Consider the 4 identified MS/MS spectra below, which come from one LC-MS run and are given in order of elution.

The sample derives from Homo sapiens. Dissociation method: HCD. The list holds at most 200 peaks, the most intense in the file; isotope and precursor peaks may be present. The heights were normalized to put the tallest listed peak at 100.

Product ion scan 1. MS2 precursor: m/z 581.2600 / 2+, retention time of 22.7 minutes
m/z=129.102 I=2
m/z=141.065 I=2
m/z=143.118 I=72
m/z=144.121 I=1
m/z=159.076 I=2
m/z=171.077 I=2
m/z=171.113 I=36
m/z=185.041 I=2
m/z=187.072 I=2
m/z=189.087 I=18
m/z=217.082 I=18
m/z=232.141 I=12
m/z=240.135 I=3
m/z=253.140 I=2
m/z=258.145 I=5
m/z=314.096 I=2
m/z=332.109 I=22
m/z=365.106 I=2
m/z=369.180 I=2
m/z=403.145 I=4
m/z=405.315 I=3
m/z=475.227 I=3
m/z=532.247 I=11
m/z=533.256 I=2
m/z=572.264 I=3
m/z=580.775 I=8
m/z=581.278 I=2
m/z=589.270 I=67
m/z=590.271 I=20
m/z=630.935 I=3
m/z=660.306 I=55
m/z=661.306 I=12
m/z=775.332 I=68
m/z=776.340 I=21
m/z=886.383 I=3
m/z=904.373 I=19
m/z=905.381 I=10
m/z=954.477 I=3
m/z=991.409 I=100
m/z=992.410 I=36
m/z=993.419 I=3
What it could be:
- AVSEDAGGNEGR - 0.99
Precursor mass error: -0.3 ppm | Bonds covered: 8 of 11 | Taxon: Homo sapiens | Order taken from the database: A1-V2, N9-E10, G11-R12
Fragment matches: 232.14 [y2]; 475.23 [y4]; 532.25 [y5]; 589.27 [y6]; 660.31 [y7]; 775.33 [y8]; 904.37 [y9]; 991.41 [y10]; 171.11 [b2]; 258.15 [b3]; 240.14 [b3-H2O]; 369.18 [b4-H2O]; 143.12 [a2]; 159.08 [DA-CO internal]; 187.07 [DA internal]; 189.09 [SE-CO internal]; 217.08 [SE internal]; 314.10 [SED-H2O internal]; 332.11 [SED internal]; 403.15 [SEDA internal]; 144.12 [a2 M+1]; 590.27 [y6 M+1]; 661.31 [y7 M+1]; 776.34 [y8 M+1]; 905.38 [y9 M+1]; 992.41 [y10 M+1]; 993.42 [y10 M+2]

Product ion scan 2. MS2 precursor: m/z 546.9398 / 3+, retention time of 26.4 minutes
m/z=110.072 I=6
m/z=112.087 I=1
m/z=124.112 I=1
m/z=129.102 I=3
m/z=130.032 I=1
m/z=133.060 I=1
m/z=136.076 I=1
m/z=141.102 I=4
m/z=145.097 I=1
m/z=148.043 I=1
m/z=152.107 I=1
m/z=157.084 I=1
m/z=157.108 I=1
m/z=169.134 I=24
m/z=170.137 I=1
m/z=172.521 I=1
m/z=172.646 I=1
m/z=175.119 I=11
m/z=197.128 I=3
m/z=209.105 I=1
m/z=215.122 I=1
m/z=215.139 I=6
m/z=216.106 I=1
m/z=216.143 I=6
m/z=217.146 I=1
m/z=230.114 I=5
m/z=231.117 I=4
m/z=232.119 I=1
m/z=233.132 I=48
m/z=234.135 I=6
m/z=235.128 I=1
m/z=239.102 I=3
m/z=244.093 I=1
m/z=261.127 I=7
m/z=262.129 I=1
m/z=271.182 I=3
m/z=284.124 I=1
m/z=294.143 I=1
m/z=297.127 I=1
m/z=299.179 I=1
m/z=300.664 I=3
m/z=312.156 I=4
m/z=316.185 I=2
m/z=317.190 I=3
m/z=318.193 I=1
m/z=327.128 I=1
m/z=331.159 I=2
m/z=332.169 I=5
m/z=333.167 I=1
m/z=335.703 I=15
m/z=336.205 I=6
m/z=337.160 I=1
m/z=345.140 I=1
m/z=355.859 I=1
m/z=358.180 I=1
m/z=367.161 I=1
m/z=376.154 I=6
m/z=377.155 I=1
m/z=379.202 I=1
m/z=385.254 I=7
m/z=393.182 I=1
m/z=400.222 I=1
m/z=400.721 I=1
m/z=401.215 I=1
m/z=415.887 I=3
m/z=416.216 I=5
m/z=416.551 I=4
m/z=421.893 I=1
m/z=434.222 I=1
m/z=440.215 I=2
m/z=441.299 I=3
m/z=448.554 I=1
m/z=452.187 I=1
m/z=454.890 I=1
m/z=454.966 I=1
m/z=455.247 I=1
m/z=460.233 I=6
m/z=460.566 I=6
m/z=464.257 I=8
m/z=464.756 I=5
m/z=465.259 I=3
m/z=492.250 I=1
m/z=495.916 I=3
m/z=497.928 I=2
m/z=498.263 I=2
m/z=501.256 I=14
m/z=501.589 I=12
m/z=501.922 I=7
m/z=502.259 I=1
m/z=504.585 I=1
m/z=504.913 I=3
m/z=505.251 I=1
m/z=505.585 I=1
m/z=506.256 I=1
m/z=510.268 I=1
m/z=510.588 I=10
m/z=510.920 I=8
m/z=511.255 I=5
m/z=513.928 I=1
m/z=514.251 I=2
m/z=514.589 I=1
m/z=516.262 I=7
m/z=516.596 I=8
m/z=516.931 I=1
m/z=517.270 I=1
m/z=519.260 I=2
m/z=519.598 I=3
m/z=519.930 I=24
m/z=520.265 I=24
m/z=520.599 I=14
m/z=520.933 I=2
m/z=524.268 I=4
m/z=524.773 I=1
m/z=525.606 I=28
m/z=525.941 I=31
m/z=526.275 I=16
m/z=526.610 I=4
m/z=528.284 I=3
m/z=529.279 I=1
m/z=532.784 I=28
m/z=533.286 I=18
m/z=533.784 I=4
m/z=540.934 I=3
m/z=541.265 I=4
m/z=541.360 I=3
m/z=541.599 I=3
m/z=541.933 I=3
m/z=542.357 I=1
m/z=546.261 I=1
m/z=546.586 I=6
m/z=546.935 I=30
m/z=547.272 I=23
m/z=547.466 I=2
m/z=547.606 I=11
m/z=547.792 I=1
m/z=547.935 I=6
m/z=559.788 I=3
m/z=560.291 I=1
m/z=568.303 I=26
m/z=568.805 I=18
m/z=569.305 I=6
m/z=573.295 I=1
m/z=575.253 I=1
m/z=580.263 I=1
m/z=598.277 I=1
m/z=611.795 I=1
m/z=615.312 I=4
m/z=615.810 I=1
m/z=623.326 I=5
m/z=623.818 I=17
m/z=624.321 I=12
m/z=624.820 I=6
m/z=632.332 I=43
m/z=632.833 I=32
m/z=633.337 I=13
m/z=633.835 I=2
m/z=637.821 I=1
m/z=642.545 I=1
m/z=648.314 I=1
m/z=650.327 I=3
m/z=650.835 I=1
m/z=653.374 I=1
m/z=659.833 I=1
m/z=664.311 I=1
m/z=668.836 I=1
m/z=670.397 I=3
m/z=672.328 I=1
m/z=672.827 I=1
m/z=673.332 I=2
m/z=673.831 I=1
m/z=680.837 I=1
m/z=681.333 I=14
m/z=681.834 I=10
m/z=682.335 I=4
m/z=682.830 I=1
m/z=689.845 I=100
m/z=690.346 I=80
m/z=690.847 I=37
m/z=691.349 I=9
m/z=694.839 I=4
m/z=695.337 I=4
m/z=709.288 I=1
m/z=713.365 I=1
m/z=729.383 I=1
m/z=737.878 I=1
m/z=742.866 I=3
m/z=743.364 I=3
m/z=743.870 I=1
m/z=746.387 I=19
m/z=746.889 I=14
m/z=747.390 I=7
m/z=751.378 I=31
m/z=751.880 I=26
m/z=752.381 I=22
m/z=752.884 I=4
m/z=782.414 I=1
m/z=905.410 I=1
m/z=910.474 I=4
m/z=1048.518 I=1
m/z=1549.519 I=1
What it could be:
- M[Oxidation]IDQAHQEERPIR - 0.99
Precursor mass error: +1.9 ppm | Bonds covered: 11 of 12 | Taxon: Homo sapiens | Order taken from the database: P11-I12
Fragment matches: 175.12 [y1]; 385.25 [y3]; 541.36 [y4]; 271.18 [y4++]; 670.40 [y5]; 335.70 [y5++]; 400.22 [y6++]; 464.26 [y7++]; 532.78 [y8++]; 568.30 [y9++]; 632.33 [y10++]; 421.89 [y10+++]; 689.85 [y11++]; 460.23 [y11+++]; 746.39 [y12++]; 497.93 [y12+++]; 261.13 [b2]; 376.15 [b3]; 575.25 [b5]; 157.11 [y1-H2O]; 653.37 [y5-NH3]; 782.41 [y6-NH3]; 910.47 [y7-NH3]; 455.25 [y7-H2O++]; 524.27 [y8-NH3++]; 559.79 [y9-NH3++]; 623.33 [y10-H2O++]; 623.82 [y10-NH3++]; 680.84 [y11-H2O++]; 681.33 [y11-NH3++]; 737.88 [y12-NH3++]; 197.13 [b2-CH4SO]; 312.16 [b3-CH4SO]; 440.22 [b4-CH4SO]; 511.26 [b5-CH4SO]; 648.31 [b6-CH4SO]; 905.41 [b8-CH4SO]; 233.13 [a2]; 525.61 [p-CH4SO+++]; 540.93 [p-H2O+++]; 541.27 [p-NH3+++]; 546.94 [p+++]; 209.11 [AH internal]; 244.09 [DQ internal]; 337.16 [QAH internal]; 452.19 [DQAH internal]; 110.07 [Imm-H]; 112.09 [Imm-R-NH3]; 234.14 [a2 M+1]; 262.13 [b2 M+1]; 336.21 [y5++ M+1]; 377.16 [b3 M+1]; 400.72 [y6++ M+1]; 460.57 [y11+++ M+1]; 464.76 [y7++ M+1]; 465.26 [y7++ M+2]; 498.26 [y12+++ M+1]; 524.77 [y8-NH3++ M+1]; 525.94 [p-CH4SO+++ M+1]; 526.28 [p-CH4SO+++ M+2]; 526.61 [p-CH4SO+++ M+3]; 533.29 [y8++ M+1]; 533.78 [y8++ M+2]; 541.60 [p-NH3+++ M+1]; 541.93 [p-NH3+++ M+2]; 547.27 [p+++ M+1]; 547.61 [p+++ M+2]; 560.29 [y9-NH3++ M+1]; 568.81 [y9++ M+1]; 569.31 [y9++ M+2]; 624.32 [y10-NH3++ M+1]; 624.82 [y10-NH3++ M+2]; 632.83 [y10++ M+1]; 633.34 [y10++ M+2]; 633.84 [y10++ M+3]; 681.83 [y11-NH3++ M+1]; 682.34 [y11-NH3++ M+2]; 690.35 [y11++ M+1]; 690.85 [y11++ M+2]; 691.35 [y11++ M+3]; 746.89 [y12++ M+1]; 747.39 [y12++ M+2]

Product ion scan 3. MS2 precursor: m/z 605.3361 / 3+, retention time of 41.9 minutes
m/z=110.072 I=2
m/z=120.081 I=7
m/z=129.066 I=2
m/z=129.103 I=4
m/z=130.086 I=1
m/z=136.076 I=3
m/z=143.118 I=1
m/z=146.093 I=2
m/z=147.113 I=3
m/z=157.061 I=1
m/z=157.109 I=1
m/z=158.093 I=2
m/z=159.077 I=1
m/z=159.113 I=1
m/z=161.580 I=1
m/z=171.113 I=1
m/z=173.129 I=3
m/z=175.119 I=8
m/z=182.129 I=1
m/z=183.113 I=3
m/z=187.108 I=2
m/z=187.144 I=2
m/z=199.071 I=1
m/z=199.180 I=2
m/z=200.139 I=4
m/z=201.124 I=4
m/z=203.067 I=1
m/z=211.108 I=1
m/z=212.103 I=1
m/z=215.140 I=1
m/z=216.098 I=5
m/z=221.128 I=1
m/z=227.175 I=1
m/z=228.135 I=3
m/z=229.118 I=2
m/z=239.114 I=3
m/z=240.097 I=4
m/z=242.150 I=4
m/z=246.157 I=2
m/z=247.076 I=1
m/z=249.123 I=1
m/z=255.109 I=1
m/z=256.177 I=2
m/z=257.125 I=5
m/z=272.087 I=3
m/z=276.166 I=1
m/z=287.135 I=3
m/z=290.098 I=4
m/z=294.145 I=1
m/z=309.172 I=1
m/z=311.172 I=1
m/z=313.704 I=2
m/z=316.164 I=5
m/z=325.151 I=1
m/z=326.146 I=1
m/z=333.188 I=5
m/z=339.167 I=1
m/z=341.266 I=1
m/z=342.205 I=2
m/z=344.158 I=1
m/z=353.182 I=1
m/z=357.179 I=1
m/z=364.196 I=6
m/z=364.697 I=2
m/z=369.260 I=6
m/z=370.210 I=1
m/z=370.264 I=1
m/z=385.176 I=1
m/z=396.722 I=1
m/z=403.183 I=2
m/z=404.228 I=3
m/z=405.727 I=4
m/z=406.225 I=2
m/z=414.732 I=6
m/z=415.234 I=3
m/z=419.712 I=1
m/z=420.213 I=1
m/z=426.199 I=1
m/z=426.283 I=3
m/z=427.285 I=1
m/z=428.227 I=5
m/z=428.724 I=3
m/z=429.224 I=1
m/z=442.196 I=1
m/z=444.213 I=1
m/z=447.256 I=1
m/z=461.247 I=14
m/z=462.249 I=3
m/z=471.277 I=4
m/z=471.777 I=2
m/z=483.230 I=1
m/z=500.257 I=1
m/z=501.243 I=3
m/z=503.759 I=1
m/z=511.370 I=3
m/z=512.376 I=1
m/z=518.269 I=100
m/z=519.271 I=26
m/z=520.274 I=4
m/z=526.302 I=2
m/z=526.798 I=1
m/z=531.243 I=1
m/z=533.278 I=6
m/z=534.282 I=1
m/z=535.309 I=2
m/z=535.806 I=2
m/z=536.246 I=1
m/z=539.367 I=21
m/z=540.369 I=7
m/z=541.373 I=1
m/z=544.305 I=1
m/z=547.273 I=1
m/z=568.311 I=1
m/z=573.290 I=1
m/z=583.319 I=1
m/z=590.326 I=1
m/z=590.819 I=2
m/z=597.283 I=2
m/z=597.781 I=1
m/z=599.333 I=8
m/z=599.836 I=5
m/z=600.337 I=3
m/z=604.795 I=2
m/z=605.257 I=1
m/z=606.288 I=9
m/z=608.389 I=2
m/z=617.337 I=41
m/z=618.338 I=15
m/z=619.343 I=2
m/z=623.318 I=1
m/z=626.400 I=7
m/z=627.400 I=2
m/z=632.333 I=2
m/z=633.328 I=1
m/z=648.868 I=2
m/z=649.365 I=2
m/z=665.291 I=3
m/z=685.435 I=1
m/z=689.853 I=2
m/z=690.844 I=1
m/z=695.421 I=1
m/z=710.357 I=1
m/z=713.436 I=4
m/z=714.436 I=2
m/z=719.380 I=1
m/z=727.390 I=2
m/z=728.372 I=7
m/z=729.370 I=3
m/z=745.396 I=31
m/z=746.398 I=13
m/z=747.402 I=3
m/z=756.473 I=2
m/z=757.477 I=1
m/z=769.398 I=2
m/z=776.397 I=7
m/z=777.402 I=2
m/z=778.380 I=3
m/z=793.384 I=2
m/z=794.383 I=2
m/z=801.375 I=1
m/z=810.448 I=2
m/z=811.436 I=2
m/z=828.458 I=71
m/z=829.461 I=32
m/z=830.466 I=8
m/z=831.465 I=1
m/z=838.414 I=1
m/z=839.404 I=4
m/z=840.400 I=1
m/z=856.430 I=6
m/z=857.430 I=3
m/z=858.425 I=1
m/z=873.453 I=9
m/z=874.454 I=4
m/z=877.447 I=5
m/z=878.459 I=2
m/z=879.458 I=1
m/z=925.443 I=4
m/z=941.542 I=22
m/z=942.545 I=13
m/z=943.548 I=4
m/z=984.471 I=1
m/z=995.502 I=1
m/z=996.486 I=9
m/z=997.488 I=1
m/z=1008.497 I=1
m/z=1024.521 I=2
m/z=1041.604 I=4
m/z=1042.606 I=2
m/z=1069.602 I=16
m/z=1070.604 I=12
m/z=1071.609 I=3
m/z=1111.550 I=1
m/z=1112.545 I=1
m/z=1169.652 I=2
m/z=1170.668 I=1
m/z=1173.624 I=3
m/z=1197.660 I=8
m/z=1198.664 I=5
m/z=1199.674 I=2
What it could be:
- RVIGLSSDLQQVGGASAR - 0.99
Precursor mass error: +3.2 ppm | Bonds covered: 16 of 17 | Taxon: Homo sapiens | Order taken from the database: R1-V2
Fragment matches: 175.12 [y1]; 246.16 [y2]; 333.19 [y3]; 404.23 [y4]; 461.25 [y5]; 518.27 [y6]; 617.34 [y7]; 309.17 [y7++]; 745.40 [y8]; 873.45 [y9]; 256.18 [b2]; 369.26 [b3]; 426.28 [b4]; 539.37 [b5]; 626.40 [b6]; 313.70 [b6++]; 713.44 [b7]; 828.46 [b8]; 414.73 [b8++]; 941.54 [b9]; 471.28 [b9++]; 1069.60 [b10]; 535.31 [b10++]; 1197.66 [b11]; 599.33 [b11++]; 648.87 [b12++]; 157.11 [y1-H2O]; 158.09 [y1-NH3]; 316.16 [y3-NH3]; 500.26 [y6-H2O]; 501.24 [y6-NH3]; 727.39 [y8-H2O]; 728.37 [y8-NH3]; 364.20 [y8-H2O++]; 856.43 [y9-NH3]; 428.23 [y9-H2O++]; 120.08 [b2-NH3++]; 608.39 [b6-H2O]; 695.42 [b7-H2O]; 810.45 [b8-H2O]; 811.44 [b8-NH3]; 405.73 [b8-H2O++]; 526.30 [b10-H2O++]; 590.33 [b11-H2O++]; 590.82 [b11-NH3++]; 341.27 [a3]; 511.37 [a5]; 685.44 [a7]; 1041.60 [a10]; 129.07 [GA internal]; 143.12 [IG-CO internal]; 159.08 [AS internal]; 171.11 [IG internal]; 173.13 [LS-CO internal]; 183.11 [LS-H2O internal]; 200.14 [QV-CO internal]; 201.12 [LS internal]; 203.07 [SD internal]; 216.10 [GAS internal]; 228.14 [QV internal]; 229.12 [DL internal]; 242.15 [LQ internal]; 257.13 [QQ internal]; 272.09 [SSD-H2O internal]; 287.14 [GASA internal]; 290.10 [SSD internal]; 357.18 [DLQ internal]; 370.21 [LQQ internal]; 403.18 [LSSD internal]; 444.21 [SDLQ internal]; 364.70 [y8-H2O++ M+1]; 370.26 [b3 M+1]; 406.23 [b8-H2O++ M+1]; 415.23 [b8++ M+1]; 427.29 [b4 M+1]; 428.72 [y9-H2O++ M+1]; 429.22 [y9-H2O++ M+2]; 462.25 [y5 M+1]; 471.78 [b9++ M+1]; 512.38 [a5 M+1]; 519.27 [y6 M+1]; 520.27 [y6 M+2]; 535.81 [b10++ M+1]; 540.37 [b5 M+1]; 541.37 [b5 M+2]; 599.84 [b11++ M+1]; 600.34 [b11++ M+2]; 618.34 [y7 M+1]; 619.34 [y7 M+2]; 627.40 [b6 M+1]; 649.37 [b12++ M+1]; 714.44 [b7 M+1]; 729.37 [y8-NH3 M+1]; 746.40 [y8 M+1]; 747.40 [y8 M+2]; 829.46 [b8 M+1]; 830.47 [b8 M+2]; 831.47 [b8 M+3]; 857.43 [y9-NH3 M+1]; 874.45 [y9 M+1]; 942.55 [b9 M+1]; 943.55 [b9 M+2]; 1042.61 [a10 M+1]; 1070.60 [b10 M+1]; 1071.61 [b10 M+2]; 1198.66 [b11 M+1]; 1199.67 [b11 M+2]

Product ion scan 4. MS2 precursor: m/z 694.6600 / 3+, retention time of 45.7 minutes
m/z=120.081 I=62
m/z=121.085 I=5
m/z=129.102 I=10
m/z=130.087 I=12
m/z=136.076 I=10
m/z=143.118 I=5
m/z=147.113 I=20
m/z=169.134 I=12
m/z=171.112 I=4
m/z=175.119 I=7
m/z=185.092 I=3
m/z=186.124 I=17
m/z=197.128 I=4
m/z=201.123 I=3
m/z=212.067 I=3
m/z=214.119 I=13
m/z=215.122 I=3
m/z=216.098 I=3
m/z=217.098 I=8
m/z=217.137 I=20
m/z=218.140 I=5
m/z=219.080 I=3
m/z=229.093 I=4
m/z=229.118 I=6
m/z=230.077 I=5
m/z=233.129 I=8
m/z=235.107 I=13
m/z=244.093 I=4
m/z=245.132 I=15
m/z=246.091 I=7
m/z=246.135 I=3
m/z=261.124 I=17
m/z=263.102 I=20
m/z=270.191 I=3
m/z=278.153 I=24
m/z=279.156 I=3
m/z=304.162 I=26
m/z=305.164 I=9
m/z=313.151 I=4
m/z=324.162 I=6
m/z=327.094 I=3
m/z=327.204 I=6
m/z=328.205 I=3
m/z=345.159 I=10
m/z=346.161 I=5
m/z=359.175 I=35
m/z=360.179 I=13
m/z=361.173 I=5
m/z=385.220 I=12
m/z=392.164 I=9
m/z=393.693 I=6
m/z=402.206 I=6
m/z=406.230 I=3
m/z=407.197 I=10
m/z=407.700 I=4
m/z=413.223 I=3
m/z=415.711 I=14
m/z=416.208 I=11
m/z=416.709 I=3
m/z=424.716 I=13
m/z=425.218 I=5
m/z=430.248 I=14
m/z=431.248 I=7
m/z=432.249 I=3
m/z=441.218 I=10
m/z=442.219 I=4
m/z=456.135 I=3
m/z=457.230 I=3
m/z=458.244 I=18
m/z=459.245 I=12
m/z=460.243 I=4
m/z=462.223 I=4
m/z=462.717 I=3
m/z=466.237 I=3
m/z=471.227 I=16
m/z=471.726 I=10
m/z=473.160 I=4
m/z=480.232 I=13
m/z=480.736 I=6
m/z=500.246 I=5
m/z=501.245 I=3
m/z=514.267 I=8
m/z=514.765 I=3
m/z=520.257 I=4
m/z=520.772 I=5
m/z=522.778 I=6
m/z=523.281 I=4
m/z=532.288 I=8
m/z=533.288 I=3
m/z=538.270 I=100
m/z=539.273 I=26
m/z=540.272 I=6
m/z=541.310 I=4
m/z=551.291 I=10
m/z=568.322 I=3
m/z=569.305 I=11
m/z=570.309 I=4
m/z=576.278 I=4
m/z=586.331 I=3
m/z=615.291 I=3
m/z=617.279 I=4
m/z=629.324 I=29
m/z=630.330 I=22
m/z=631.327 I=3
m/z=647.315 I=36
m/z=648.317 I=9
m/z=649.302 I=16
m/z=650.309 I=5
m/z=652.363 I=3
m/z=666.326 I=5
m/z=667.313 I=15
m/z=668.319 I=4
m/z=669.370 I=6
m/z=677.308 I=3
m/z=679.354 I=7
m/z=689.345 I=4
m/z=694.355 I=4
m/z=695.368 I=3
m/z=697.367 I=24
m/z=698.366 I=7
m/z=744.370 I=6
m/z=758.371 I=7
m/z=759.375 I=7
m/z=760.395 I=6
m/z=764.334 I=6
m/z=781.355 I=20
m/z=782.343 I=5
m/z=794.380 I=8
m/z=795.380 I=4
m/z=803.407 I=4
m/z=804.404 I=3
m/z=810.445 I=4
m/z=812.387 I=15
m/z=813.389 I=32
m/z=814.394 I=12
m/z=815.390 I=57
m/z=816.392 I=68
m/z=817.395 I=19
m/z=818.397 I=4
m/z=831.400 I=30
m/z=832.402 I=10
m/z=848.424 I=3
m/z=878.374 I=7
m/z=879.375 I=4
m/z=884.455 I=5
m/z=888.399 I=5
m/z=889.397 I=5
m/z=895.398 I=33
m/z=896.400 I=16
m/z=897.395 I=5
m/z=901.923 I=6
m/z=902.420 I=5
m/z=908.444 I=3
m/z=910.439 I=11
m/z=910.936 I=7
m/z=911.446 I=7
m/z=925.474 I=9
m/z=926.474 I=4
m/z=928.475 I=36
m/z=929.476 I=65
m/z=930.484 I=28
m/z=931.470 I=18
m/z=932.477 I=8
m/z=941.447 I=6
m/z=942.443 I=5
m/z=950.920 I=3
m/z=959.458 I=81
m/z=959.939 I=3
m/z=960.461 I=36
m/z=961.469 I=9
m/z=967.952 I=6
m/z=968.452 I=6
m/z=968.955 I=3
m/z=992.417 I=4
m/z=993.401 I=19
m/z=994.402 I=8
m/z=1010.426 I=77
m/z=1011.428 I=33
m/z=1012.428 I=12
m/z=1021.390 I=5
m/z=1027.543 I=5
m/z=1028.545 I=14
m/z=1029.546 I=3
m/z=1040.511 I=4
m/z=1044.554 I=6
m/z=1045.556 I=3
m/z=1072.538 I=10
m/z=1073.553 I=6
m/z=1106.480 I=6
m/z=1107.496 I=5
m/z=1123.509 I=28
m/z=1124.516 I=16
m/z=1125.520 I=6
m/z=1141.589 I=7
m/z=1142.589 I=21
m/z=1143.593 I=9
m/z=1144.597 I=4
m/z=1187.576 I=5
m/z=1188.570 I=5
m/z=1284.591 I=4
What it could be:
- FDLRDPSQIDNNEPYMK - 0.99
Precursor mass error: +2.8 ppm | Bonds covered: 15 of 16 | Taxon: Homo sapiens | Order taken from the database: L3-R4
Fragment matches: 147.11 [y1]; 278.15 [y2]; 441.22 [y3]; 538.27 [y4]; 667.31 [y5]; 781.36 [y6]; 895.40 [y7]; 1010.43 [y8]; 1123.51 [y9]; 910.44 [y15++]; 967.95 [y16++]; 263.10 [b2]; 532.29 [b4]; 647.32 [b5]; 324.16 [b5++]; 744.37 [b6]; 831.40 [b7]; 959.46 [b8]; 480.23 [b8++]; 1072.54 [b9]; 1187.58 [b10]; 129.10 [y1-H2O]; 130.09 [y1-NH3]; 261.12 [y2-NH3]; 520.26 [y4-H2O]; 649.30 [y5-H2O]; 764.33 [y6-NH3]; 878.37 [y7-NH3]; 992.42 [y8-H2O]; 993.40 [y8-NH3]; 1106.48 [y9-NH3]; 617.28 [y10-H2O++]; 901.92 [y15-NH3++]; 813.39 [b7-H2O]; 407.20 [b7-H2O++]; 941.45 [b8-H2O]; 471.23 [b8-H2O++]; 1284.59 [b11-NH3]; 235.11 [a2]; 803.41 [a7]; 931.47 [a8]; 1044.55 [a9]; 185.09 [PS internal]; 201.12 [DL-CO internal]; 216.10 [SQ internal]; 229.09 [NN internal]; 229.12 [DL internal]; 230.08 [DN internal]; 244.09 [NE internal]; 270.19 [LR internal]; 313.15 [PSQ internal]; 385.22 [DLR internal]; 392.16 [PYM internal]; 473.16 [DNNE internal]; 500.25 [DLRD internal]; 120.08 [Imm-F]; 136.08 [Imm-Y]; 121.09 [Imm-F M+1]; 279.16 [y2 M+1]; 407.70 [b7-H2O++ M+1]; 442.22 [y3 M+1]; 471.73 [b8-H2O++ M+1]; 480.74 [b8++ M+1]; 501.25 [DLRD internal M+1]; 533.29 [b4 M+1]; 539.27 [y4 M+1]; 540.27 [y4 M+2]; 648.32 [b5 M+1]; 650.31 [y5-H2O M+1]; 668.32 [y5 M+1]; 804.40 [a7 M+1]; 814.39 [b7-H2O M+1]; 832.40 [b7 M+1]; 879.38 [y7-NH3 M+1]; 896.40 [y7 M+1]; 902.42 [y15-NH3++ M+1]; 910.94 [y15++ M+1]; 911.45 [y15++ M+2]; 932.48 [a8 M+1]; 942.44 [b8-H2O M+1]; 960.46 [b8 M+1]; 961.47 [b8 M+2]; 968.45 [y16++ M+1]; 968.96 [y16++ M+2]; 994.40 [y8-NH3 M+1]; 1011.43 [y8 M+1]; 1012.43 [y8 M+2]; 1045.56 [a9 M+1]; 1124.52 [y9 M+1]; 1125.52 [y9 M+2]; 1188.57 [b10 M+1]